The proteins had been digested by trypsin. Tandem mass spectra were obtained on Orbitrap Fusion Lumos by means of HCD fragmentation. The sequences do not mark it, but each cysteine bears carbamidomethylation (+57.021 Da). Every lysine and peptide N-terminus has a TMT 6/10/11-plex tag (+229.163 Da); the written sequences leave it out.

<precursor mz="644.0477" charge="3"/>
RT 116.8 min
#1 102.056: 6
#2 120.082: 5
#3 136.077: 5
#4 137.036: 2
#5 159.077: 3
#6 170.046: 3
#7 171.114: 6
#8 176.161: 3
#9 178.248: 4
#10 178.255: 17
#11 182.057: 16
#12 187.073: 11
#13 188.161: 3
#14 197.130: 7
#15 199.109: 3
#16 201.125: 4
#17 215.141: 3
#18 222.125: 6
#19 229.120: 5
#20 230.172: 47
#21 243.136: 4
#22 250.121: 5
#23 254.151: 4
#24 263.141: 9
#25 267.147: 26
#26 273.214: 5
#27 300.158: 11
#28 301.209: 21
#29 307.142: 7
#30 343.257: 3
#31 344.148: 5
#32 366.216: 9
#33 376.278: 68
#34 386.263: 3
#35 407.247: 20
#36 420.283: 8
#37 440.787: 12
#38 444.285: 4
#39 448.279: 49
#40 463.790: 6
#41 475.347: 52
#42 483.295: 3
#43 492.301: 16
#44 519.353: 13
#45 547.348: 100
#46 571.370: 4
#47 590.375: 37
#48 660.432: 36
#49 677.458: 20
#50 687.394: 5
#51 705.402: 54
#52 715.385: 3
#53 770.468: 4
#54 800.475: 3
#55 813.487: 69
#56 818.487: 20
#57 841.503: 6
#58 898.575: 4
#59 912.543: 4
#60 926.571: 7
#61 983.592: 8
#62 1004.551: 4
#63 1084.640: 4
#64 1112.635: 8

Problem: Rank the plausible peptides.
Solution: AFVLH[Oxidation]LGELDDVK, probability 90%

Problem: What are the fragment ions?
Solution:
- 376.28: y1 +K
- 475.35: y2 +V
- 590.38: y3 +D
- 705.40: y4 +D
- 818.49: y5 +L
- 1004.55: y7 +GE
- 301.21: b1 +A
- 448.28: b2 +F
- 547.35: b3 +V
- 660.43: b4 +L
- 813.49: b5 +H[Oxidation]
- 407.25: b5(2+)
- 926.57: b6 +L
- 463.79: b6(2+)
- 983.59: b7 +G
- 492.30: b7(2+)
- 1112.64: b8 +E
- 687.39: y4-18
- 800.48: y5-18
- 483.30: b7-18(2+)
- 273.21: a1
- 420.28: a2
- 519.35: a3
- 898.58: a6
- 1084.64: a8
- 159.08: internal GE-28
- 171.11: internal LG
- 187.07: internal GE
- 201.13: internal LD-28
- 215.14: internal EL-28
- 229.12: internal LD
- 243.14: internal EL
- 267.15: internal LH[Oxidation]
- 300.16: internal LGE
- 344.15: internal LDD
- 366.22: internal VLH[Oxidation]
- 102.06: immonium E
- 120.08: immonium F
- 230.17: whole tag

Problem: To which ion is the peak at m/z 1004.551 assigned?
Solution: m/z 1004.551, ion y7, the last 7 residues (GELDDVK), charge 1+.

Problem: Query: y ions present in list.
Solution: y1, y2, y3, y4, y5 and y7.